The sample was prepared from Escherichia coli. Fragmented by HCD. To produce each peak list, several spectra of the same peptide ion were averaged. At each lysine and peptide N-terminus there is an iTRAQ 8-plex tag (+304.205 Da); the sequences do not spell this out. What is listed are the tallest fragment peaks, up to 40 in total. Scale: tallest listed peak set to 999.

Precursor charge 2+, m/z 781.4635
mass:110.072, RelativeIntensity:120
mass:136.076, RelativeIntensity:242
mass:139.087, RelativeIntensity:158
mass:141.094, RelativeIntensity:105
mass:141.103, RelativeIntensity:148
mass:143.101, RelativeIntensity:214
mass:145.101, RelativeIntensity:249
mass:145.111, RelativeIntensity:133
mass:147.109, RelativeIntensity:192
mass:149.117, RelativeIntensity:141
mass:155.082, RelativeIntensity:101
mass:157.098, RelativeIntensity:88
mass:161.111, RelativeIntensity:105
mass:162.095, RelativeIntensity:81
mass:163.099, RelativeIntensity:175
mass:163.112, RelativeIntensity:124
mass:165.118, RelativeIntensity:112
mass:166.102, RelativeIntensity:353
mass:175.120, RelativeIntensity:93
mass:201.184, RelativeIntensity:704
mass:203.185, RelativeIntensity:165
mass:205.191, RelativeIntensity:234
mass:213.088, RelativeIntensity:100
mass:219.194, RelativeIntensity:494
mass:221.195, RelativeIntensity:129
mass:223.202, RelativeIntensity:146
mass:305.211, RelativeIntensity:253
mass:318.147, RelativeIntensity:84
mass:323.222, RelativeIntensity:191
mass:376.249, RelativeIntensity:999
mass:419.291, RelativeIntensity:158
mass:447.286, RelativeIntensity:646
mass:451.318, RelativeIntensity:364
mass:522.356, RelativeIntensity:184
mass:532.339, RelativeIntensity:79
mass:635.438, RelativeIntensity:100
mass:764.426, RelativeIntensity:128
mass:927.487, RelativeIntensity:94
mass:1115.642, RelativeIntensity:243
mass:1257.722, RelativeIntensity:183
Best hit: AAPGYYLAK
Confidence: 99%
Modifications: only the fixed ones | Molecular formula: C60[13C]14H116N16[15N]2O18 | Theoretical neutral mass: 1560.9125 Da | Share of listed intensity explained: 41%
Interpreted peaks: b(1) 376.249, b(2) 447.286, y(1) 451.318, tag ion 305.211, y(7) 1115.642, imm(Y) 136.076, y(2) 522.356, a(2) 419.291, b(5) 764.426, y(3) 635.438, b(6) 927.487, internal PGY 318.147